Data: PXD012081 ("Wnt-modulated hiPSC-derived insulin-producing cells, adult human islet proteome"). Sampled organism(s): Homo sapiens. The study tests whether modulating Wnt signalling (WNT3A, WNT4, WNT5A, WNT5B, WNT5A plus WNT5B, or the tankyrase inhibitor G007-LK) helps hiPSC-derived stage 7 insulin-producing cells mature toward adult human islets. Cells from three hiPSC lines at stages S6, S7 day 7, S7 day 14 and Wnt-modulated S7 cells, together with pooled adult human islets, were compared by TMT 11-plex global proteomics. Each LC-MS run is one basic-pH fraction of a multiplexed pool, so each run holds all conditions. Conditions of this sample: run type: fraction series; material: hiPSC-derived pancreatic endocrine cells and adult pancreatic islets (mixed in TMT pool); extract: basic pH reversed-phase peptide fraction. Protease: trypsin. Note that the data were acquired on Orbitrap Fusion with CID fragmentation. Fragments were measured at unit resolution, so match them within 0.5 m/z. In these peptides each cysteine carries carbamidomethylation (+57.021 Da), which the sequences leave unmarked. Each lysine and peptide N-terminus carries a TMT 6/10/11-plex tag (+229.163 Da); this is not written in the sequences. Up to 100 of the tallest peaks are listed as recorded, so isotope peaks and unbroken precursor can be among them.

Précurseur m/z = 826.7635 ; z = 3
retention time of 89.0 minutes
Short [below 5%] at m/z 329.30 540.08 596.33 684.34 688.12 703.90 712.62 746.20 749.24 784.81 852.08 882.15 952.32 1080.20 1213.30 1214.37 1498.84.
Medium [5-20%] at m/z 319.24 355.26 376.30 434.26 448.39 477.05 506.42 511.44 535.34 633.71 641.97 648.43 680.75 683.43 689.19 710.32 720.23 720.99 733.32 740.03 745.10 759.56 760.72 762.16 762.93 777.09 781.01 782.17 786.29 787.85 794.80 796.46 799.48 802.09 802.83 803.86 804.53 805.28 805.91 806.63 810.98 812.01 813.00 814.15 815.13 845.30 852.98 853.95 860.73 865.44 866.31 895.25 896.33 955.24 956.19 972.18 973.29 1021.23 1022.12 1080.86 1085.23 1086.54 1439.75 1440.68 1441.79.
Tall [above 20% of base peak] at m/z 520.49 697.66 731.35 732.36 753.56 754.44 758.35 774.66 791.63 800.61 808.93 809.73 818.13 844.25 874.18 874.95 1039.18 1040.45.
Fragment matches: y7 731.35; y8 +I 844.25; y10 +LQ 1085.23; y13 +PEQ 1439.75; y13 2+ 720.23; y16 2+ +HGS 860.73; b5 758.35; b6 +H 895.25; b6 2+ 448.39; b7 +G 952.32; b7 2+ 477.05; b8 +S 1039.18; b8 2+ 520.49; b10 2+ +PE 633.71; b11 2+ +Q 697.66; b12 2+ +L 753.56; b13 2+ +Q 818.13; b14 2+ +I 874.95; b13-H2O 2+ 808.93; b14-H2O 2+ 865.44; y9 or b16 2+ 972.18; y7 M+1 732.36; y8 M+1 845.30; b6 M+1 896.33; y13 M+1 1440.68
Putative IDs: {"VVNTDHGSPEQLQIPVTDSGR": "confident"}
Theoretical neutral mass: 2477.2713 Da; Precursor error: -1.1 ppm; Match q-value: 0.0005; Protein match: Splicing regulator SDE2 (SDE2, Q6IQ49); Taxon: Homo sapiens; Observed mass: 2477.269 Da